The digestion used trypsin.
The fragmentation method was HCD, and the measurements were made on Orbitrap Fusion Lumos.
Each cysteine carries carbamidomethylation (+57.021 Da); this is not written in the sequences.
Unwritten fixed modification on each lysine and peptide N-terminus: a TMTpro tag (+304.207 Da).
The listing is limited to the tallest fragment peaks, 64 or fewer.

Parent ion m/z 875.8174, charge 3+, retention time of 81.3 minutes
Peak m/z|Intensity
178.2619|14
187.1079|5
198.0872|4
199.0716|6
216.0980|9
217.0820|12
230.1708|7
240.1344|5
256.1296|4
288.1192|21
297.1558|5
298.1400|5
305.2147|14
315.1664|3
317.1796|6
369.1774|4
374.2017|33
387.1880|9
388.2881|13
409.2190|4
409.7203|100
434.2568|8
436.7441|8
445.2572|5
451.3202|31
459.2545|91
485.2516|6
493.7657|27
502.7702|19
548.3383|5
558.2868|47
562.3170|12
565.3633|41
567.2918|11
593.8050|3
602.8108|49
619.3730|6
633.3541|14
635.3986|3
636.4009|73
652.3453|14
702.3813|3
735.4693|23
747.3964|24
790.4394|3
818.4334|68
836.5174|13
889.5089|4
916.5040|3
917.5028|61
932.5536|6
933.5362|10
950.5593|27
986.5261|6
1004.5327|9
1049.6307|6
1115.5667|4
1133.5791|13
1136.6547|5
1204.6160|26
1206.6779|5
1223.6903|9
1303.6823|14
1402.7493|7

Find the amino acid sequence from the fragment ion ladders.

The uncharged mass of the precursor at m/z 875.8174 (3+) is 2624.430 Da.

Beginning at water plus a proton (19.018), read the y ions from the C-terminus:
y1 451.3202: +432.3024 = K(+304.21)
y2 565.3633: +114.0431 = N
y3 636.4009: +71.0376 = A
y4 735.4693: +99.0684 = V
y5 836.5174: +101.0481 = T
y6 950.5593: +114.0419 = N
y7 1049.6307: +99.0714 = V
y8 1136.6547: +87.0240 = S
y9 1223.6903: +87.0356 = S
Spacing between the final y ion and MH+: 1401.75 = a gap that this step does not resolve

b ladder, starting at 1.007 for a proton, read from the N-terminus:
b1 434.2568: +433.2495 = E with the terminal +304.21
b2 562.3170: +128.0602 = Q
b3 633.3541: +71.0371 = A
b4 747.3964: +114.0423 = N
b5 818.4334: +71.0370 = A
b6 917.5028: +99.0694 = V
b7 1004.5327: +87.0299 = S
b8 1133.5791: +129.0464 = E
b9 1204.6160: +71.0369 = A
b10 1303.6823: +99.0663 = V
b11 1402.7493: +99.0670 = V

The match is the peptide EQANAVSEAVVSSVNTVANK. Its calculated mass is 2624.427 Da.

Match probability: 99%
Ion assignments:
187.1079 → int VS
198.0872 → int NT-H2O
199.0716 → int SE-H2O
216.0980 → int NT
217.0820 → int SE
288.1192 → int SEA
297.1558 → int VNT-H2O
305.2147 → tag ion
315.1664 → int VNT
387.1880 → int AVSE
434.2568 → b1
451.3202 → y1
548.3383 → y2-NH3
562.3170 → b2
565.3633 → y2
619.3730 → y3-NH3
633.3541 → b3
636.4009 → y3
735.4693 → y4
747.3964 → b4
790.4394 → a5
818.4334 → b5
836.5174 → y5
889.5089 → a6
917.5028 → b6
932.5536 → y6-H2O
933.5362 → y6-NH3
950.5593 → y6
986.5261 → b7-H2O
1004.5327 → b7
1049.6307 → y7
1115.5667 → b8-H2O
1133.5791 → b8
1136.6547 → y8
1204.6160 → b9
1223.6903 → y9
1303.6823 → b10
1402.7493 → b11